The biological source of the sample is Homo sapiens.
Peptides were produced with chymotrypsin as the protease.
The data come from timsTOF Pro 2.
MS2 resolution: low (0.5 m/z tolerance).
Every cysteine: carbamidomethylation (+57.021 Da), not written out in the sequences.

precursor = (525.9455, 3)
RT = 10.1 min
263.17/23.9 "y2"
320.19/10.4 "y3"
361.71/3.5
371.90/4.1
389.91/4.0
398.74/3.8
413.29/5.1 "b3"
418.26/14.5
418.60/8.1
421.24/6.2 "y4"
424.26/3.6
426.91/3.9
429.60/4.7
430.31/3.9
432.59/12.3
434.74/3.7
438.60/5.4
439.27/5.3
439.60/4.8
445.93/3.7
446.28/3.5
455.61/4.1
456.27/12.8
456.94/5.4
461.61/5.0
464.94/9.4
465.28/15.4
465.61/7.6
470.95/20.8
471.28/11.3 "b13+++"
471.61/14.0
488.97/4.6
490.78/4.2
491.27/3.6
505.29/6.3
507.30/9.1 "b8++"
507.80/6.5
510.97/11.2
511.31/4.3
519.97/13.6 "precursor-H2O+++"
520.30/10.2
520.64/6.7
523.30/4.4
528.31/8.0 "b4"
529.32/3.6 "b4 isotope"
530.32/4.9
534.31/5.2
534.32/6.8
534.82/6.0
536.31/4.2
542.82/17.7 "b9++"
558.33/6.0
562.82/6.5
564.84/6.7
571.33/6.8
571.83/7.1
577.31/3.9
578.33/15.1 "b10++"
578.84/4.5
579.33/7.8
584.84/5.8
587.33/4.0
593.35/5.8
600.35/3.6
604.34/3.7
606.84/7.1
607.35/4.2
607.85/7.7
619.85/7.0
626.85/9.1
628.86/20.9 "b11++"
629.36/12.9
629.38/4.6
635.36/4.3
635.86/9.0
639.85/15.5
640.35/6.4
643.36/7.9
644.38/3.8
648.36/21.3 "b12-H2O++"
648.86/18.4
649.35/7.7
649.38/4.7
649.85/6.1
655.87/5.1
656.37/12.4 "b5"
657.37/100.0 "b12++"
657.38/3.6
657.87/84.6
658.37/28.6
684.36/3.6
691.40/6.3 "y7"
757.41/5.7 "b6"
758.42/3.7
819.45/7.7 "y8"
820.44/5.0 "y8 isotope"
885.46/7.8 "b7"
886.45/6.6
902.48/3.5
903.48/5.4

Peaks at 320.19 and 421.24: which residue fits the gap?
The residue matching the gap of 101.05 is threonine (T), residue mass 101.05.

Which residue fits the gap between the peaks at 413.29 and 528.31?
The step is 115.02; aspartate (D) has residue mass 115.03 and matches it.

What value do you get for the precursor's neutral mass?
With 1.00728 as the proton mass, (m/z − 1.00728) × 3 = 1574.815 Da.

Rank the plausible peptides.
RQKDQTQKAATGPF
Chance of being right: 0.99

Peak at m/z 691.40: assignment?
The ion at m/z 691.40 is y7, corresponding to the last 7 residues (KAATGPF), charge 1+.